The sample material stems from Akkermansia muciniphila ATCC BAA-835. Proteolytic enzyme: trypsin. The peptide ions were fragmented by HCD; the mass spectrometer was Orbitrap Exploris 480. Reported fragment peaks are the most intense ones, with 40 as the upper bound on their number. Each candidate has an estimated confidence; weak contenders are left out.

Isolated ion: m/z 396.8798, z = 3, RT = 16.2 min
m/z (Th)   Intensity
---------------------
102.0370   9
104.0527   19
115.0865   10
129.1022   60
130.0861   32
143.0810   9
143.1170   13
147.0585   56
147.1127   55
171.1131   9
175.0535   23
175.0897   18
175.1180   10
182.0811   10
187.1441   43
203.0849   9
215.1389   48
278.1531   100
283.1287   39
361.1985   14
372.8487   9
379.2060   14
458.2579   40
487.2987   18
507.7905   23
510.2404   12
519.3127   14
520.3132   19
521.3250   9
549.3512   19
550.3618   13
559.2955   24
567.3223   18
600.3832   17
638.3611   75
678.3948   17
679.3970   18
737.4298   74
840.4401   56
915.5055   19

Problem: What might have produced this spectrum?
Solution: ACVAVRPVDMK [confident, 99%]

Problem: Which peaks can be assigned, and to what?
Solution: 147.11 -> y1+, 278.15 -> y2+, 915.51 -> y8+, 458.26 -> y8++, 507.79 -> y9++, 559.30 -> y10++, 175.05 -> b2+, 129.10 -> y1-H2O+, 130.09 -> y1-NH3+, 147.06 -> a2+, 104.05 -> imm M